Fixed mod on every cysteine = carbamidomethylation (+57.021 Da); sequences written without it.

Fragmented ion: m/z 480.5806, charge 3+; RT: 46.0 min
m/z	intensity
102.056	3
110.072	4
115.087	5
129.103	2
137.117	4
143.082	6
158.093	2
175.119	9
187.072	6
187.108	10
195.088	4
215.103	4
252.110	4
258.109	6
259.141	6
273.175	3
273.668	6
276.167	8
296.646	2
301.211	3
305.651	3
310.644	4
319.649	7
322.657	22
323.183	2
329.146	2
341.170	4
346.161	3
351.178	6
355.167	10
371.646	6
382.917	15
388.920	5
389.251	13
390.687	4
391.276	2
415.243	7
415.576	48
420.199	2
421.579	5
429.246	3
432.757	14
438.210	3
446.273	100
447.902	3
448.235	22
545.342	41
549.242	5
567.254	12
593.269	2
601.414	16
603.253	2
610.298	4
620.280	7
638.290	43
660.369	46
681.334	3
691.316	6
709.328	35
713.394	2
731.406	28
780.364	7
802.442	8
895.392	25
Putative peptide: GHGVSEAAADVGLTR
Estimated confidence: near certain, 99%
Lower-ranked matches: nothing close
Elemental formula: C59H98N20O22; Theoretical neutral mass: 1438.7165 Da; Order not fixed by the main ion series: G1-H2
Explained peaks:
y4: 446.273
y6: 660.369
b7: 638.290
y5: 545.342
b8: 709.328
y7: 731.406
b10: 895.392
y3: 389.251
b6: 567.254
b8++: 355.167
int. VS: 187.108
y1: 175.119
y2: 276.167
y8: 802.442
b7++: 319.649
b7-H2O: 620.280
b9: 780.364
int. AAD: 258.109
b8-H2O: 691.316
b4: 351.178
int. AA: 143.082
y2-NH3: 259.141
int. AD: 187.072
int. AA-CO: 115.087
b6-H2O: 549.242
b9++: 390.687
b7-H2O++: 310.644
b2: 195.088
a7: 610.298
H immonium: 110.072
b3: 252.110
int. DV: 215.103
a8: 681.334
y5++: 273.175
b5: 438.210
y4-NH3: 429.246
b8-H2O++: 346.161
E immonium: 102.056
b5-H2O: 420.199
y7-H2O: 713.394
int. AAAD: 329.146
y1-NH3: 158.093
a4: 323.183

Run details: This one is from Homo sapiens. The study maps ATR-dependent phosphorylation in human cells under replication stress induced by hydroxyurea. U2OS cells were SILAC-labelled and treated with hydroxyurea with or without the ATR inhibitor VE-821 for 2 h. Phosphopeptides were quantified in two biological experiments. Experimental condition: strain: U2OS; material: cells; time: 2 h; extract: TiO2 phosphopeptide enrichment; method: SILAC; Q Exactive; fraction: TiO2 round 1, SCX fraction 04. Precursor fragmentation: HCD.